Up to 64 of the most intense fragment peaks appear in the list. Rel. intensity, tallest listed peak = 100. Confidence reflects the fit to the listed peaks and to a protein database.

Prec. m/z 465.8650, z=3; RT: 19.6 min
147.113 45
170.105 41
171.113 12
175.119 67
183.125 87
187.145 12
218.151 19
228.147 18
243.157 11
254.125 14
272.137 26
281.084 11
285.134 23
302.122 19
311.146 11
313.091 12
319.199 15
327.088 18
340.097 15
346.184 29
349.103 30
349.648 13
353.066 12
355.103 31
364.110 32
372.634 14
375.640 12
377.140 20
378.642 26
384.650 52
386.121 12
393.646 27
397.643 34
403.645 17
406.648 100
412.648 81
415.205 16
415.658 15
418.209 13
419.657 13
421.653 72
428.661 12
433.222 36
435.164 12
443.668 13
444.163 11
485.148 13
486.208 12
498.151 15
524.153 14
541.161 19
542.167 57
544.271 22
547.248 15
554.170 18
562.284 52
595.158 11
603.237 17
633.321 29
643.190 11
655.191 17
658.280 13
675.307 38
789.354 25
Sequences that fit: {"FHM(ox)GNC(cam)AENTAK": "90%"}
Modifications: oxidation on M3 and carbamidomethylation on C6
Calculated monoisotopic mass: 1394.5707 Da
Mass error: +1.8 ppm
Explained intensity: 15%
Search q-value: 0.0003
Precursor neutral mass: 1394.573 Da
Residues whose order the peaks leave open: F1-H2, M3-N5, E8-N9
Ions assigned:
147.113 45 y1
170.105 41 none
171.113 12 none
175.119 67 none
183.125 87 none
187.145 12 none
218.151 19 y2
228.147 18 none
243.157 11 none
254.125 14 none
272.137 26 none
281.084 11 none
285.134 23 b2
302.122 19 b5++
311.146 11 none
313.091 12 none
319.199 15 y3
327.088 18 none
340.097 15 none
346.184 29 none
349.103 30 none
349.648 13 none
353.066 12 none
355.103 31 none
364.110 32 none
372.634 14 none
375.640 12 none
377.140 20 none
378.642 26 none
384.650 52 none
386.121 12 none
393.646 27 none
397.643 34 none
403.645 17 none
406.648 100 none
412.648 81 none
415.205 16 none
415.658 15 none
418.209 13 none
419.657 13 none
421.653 72 none
428.661 12 none
433.222 36 none
435.164 12 none
443.668 13 none
444.163 11 none
485.148 13 none
486.208 12 none
498.151 15 none
524.153 14 none
541.161 19 none
542.167 57 none
544.271 22 y5-H2O
547.248 15 none
554.170 18 none
562.284 52 y5
595.158 11 none
603.237 17 b5
633.321 29 y6
643.190 11 none
655.191 17 none
658.280 13 none
675.307 38 none
789.354 25 none

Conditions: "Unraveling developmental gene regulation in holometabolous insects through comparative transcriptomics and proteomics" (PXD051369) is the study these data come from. The biological material was derived from Bombyx mori. The sample: material: whole animal; time: pupa, day 3 post-pupation; stage: pupa. Proteins were proteolysed with trypsin. How were the spectra acquired? On Orbitrap Exploris 480, using HCD.